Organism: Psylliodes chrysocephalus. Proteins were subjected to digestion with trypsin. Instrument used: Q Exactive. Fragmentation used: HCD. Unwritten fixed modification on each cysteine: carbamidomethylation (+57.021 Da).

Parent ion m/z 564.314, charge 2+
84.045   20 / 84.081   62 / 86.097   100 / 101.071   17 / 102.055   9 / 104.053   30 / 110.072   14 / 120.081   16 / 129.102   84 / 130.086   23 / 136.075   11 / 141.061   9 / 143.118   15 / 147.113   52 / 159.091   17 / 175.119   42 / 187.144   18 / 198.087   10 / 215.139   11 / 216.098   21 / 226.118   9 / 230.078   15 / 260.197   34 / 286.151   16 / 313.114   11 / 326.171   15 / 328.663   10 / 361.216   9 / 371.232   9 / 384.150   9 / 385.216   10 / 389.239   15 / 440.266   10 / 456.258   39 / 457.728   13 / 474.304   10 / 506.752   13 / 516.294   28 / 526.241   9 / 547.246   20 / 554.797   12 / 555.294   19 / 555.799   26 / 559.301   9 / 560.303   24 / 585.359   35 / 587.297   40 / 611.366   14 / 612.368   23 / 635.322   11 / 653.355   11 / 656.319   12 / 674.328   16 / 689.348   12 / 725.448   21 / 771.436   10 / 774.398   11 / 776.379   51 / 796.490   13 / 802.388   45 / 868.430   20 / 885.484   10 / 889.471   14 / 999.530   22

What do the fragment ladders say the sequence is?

Converting the precursor at m/z 564.314 (2+) to neutral mass gives 1126.613 Da.

Start at 19.018 (water plus a proton) and follow the y series from the C-terminus:
y1 147.113: +128.095 = K
y2 260.197: +113.084 = L/I
y3 389.239: +129.042 = E
y5 585.359: +196.120 = a gap, perhaps P + V
y6 771.436: +186.077 = W
y7 885.484: +114.048 = N
y8 999.530: +114.046 = N
Taking the last y ion from MH+ leaves 128.09 = K

These steps get as far as KNNW[196.120 Da]ELK, leaving the gaps open. Leu and Ile weigh the same, so both are written L.

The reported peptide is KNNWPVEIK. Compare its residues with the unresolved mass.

196.120: PV, 196.121 by calculation
Total: 1126.613 Da calculated, 1126.613 Da from the precursor.

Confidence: 0.99
Marked peaks:
imm. E-H2O	84.05
imm. K-NH3	84.08
imm. L/I	86.10
imm. E	102.06
y1-H2O	129.10
y1-NH3	130.09
y1	147.11
imm. W	159.09
b2-NH3	226.12
y2	260.20
PVE internal	326.17
y3-H2O	371.23
y3	389.24
b4-NH3	526.24
precursor-NH3^2+	555.80
y5	585.36
y6	771.44
b7	868.43
y7	885.48
y8	999.53